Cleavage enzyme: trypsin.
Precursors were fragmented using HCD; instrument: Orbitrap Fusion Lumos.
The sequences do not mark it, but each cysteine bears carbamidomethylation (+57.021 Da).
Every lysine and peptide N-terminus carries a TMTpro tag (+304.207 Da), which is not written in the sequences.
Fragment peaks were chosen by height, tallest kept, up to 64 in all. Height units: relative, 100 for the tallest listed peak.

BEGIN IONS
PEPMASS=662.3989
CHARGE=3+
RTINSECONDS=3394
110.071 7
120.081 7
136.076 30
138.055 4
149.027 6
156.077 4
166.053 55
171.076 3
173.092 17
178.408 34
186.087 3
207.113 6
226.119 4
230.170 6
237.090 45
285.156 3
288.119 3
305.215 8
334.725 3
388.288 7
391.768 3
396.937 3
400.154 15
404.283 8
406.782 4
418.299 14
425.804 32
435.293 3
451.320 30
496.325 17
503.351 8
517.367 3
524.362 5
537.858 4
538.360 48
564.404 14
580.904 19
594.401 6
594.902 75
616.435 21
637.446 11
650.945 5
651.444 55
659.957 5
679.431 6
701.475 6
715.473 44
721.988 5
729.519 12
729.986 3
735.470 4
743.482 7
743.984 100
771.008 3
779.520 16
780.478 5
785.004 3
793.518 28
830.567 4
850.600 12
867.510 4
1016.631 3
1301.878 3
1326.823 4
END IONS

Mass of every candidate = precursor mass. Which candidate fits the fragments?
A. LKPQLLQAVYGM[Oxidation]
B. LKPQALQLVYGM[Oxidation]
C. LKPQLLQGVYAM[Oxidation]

Answer: C, LKPQLLQGVYAM[Oxidation].

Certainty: confident
Fragment ions: 136.076 Y immonium; 166.053 y1; 173.092 y2-CH4SO; 186.087 int QG; 226.119 int PQ; 237.090 y2; 285.156 int QGV; 305.215 whole tag; 400.154 y3; 418.299 b1; 425.804 b2²⁺; 538.360 b4²⁺; 594.902 b5²⁺; 651.444 b6²⁺; 715.473 b7²⁺; 735.470 b8-NH3²⁺; 743.984 b8²⁺; 785.004 b9-NH3²⁺; 793.518 b9²⁺; 850.600 b2; 1301.878 b6